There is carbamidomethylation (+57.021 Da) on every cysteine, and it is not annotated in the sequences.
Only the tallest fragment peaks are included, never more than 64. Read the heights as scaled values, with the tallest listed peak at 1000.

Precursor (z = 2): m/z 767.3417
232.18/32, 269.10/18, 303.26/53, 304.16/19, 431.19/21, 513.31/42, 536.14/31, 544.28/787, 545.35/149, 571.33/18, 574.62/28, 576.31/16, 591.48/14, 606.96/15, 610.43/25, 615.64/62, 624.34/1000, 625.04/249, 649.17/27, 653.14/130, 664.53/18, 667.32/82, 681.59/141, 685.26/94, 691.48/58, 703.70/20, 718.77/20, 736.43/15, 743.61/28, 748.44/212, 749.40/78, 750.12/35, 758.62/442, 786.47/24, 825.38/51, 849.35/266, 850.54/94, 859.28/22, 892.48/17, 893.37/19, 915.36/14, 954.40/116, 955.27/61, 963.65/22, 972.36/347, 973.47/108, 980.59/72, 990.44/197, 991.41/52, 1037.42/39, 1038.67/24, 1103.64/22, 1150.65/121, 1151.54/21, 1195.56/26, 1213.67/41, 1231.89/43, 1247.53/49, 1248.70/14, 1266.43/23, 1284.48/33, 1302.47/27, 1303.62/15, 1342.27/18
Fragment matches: 232.18 y2, 303.26 y3, 431.19 y5, 536.14 b7-H2O, 544.28 y6, 545.35 y6 13C, 624.34 y13^2, 653.14 y14^2, 667.32 b8-H2O, 681.59 y15^2, 685.26 b8, 691.48 y7, 748.44 y8, 749.40 y8 13C, 758.62 parent-H2O^2, 786.47 b9, 825.38 b10-H2O, 849.35 y9, 850.54 y9 13C, 972.36 b11-H2O, 973.47 b11-H2O 13C, 980.59 y10, 990.44 b11, 991.41 b11 13C, 1037.42 y11, 1103.64 b12, 1150.65 y12, 1151.54 y12 13C, 1213.67 b14-H2O, 1247.53 y13, 1248.70 y13 13C, 1284.48 b15-H2O, 1302.47 b15, 1303.62 b15 13C
Match: GDGGPP(ox)GMTGFP(ox)GAAGR
Confidence in the match: high
Next best: GDGGP(ox)PGMTGFP(ox)GAAGR, very low
Positional isomers that this scan does not fully resolve.
Modifications: oxidation on P6 and oxidation on P12
Calculated monoisotopic mass: 1532.6678 Da
Precursor mass error: +0.7 ppm
Protein's organism: Homo sapiens
Residues whose order the peaks leave open: G1-D2, G13-A14, G16-R17

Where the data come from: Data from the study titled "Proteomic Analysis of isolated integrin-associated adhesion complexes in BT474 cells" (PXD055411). In terms of species, the sample is from Homo sapiens. The sample: strain: BT474; material: isolated integrin-associated adhesion complexes. Data were collected on LTQ FT. Fragments were measured at unit resolution, so match them within 0.5 m/z.